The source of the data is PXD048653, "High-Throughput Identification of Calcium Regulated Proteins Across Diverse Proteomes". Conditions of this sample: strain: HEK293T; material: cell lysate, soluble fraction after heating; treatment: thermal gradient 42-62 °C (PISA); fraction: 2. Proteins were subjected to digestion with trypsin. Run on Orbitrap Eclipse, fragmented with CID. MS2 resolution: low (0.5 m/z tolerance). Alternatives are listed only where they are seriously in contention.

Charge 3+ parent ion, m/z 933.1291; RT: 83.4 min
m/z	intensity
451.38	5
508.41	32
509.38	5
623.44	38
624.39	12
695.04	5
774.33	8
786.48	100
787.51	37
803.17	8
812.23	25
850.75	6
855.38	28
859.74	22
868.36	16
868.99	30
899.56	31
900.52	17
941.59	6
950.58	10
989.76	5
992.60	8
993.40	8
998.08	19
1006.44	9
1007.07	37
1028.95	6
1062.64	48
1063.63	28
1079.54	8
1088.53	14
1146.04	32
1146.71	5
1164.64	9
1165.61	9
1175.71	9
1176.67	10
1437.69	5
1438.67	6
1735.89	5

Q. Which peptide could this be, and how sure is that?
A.
1. FSPDGNRFATASADGQIYIYDGK[+304.2071] (0.99)

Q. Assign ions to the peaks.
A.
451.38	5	y1
508.41	32	y2
509.38	5	y2 M+1
623.44	38	y3
624.39	12	y3 M+1
695.04	5	?
774.33	8	b7
786.48	100	y4
787.51	37	y4 M+1
803.17	8	?
812.23	25	b16^2+
850.75	6	?
855.38	28	y21^3+
859.74	22	b17-H2O^2+
868.36	16	b17^2+
868.99	30	?
899.56	31	y5
900.52	17	y5 M+1
941.59	6	?
950.58	10	?
989.76	5	?
992.60	8	b9
993.40	8	?
998.08	19	?
1006.44	9	b19^2+
1007.07	37	?
1028.95	6	?
1062.64	48	y6
1063.63	28	y6 M+1
1079.54	8	?
1088.53	14	?
1146.04	32	?
1146.71	5	b11-H2O
1164.64	9	b11
1165.61	9	?
1175.71	9	y7
1176.67	10	?
1437.69	5	b14
1438.67	6	?
1735.89	5	b17

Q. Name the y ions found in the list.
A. y1, y2, y3, y4, y5, y6, y7 and y21.

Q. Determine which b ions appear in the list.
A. b7, b9, b11, b14, b16, b17 and b19.